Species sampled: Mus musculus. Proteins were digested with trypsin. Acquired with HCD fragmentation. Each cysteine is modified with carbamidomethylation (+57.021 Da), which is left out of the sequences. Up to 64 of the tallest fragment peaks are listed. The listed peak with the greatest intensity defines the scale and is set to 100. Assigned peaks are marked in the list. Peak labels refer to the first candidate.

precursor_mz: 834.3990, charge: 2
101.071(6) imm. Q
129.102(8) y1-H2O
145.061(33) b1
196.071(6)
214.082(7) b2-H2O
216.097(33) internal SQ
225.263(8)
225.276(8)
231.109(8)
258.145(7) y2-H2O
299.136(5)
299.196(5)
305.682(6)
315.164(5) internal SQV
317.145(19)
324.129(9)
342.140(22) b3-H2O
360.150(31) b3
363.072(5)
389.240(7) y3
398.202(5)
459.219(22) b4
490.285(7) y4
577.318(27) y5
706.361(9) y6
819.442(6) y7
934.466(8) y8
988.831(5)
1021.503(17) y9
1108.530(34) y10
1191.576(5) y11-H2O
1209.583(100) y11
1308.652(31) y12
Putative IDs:
- (+43.01)-TSQVTSSDLESTLEK (0.90)
Modified residues: carbamylation on the N-terminus
Molecular formula: C67H114N18O31
Precursor error: -3.8 ppm
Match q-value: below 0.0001
Protein: Leucine-rich PPR motif-containing protein, mitochondrial (Lrpprc, Q6PB66)
Precursor neutral mass: 1666.783 Da
Order not shown by the fragments: S2-Q3, L13-K15